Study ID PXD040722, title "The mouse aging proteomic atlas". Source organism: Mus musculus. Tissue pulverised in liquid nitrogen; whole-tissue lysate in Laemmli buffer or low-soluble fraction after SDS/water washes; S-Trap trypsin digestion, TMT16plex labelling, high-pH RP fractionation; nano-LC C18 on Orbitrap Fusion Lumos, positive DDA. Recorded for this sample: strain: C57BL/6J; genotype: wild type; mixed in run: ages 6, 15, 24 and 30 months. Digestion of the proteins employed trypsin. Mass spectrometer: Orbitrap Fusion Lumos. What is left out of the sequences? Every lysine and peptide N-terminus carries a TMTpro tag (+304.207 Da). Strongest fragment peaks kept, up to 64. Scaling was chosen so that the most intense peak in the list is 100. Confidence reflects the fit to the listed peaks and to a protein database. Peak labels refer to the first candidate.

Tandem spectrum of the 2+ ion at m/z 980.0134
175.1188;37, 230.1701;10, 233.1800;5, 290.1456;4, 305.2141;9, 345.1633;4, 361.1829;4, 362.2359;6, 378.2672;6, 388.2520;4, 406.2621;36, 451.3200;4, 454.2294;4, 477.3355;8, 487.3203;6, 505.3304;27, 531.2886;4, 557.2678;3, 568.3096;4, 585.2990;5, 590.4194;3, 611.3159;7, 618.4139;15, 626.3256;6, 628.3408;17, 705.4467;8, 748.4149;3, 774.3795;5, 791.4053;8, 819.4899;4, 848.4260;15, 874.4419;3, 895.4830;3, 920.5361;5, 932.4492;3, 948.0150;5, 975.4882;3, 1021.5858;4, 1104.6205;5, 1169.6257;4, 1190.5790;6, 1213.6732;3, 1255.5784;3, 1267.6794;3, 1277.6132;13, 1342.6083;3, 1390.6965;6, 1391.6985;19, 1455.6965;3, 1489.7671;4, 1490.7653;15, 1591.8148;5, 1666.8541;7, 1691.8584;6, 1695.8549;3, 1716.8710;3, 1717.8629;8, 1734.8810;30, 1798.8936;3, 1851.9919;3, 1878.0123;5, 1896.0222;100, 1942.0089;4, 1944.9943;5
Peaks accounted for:
175.12 → y1
290.15 → y2
305.21 → whole tag
361.18 → y3
378.27 → a1
406.26 → b1
454.23 → internal PGIAD
477.34 → a2
487.32 → b2-18
505.33 → b2
531.29 → y5
590.42 → a3
611.32 → y6-17
618.41 → b3
628.34 → y6
705.45 → b4
774.38 → y7-17
791.41 → y7
819.49 → b6
874.44 → y8-64
920.54 → b7
948.02 → p-64(2+)
975.49 → y9-64
1021.59 → b8
1104.62 → b9-64
1190.58 → y12-64
1267.68 → b10-64
1277.61 → y13-64
1390.70 → y14-64
1489.77 → y15-64
Assignment: TVLSGGTTM(ox)YPGIADR
P(correct): 0.50
Other possibilities: TVLSGGTTM(ox)YPGLADR (prob. 0.50)
Measured neutral mass: 1958.012 Da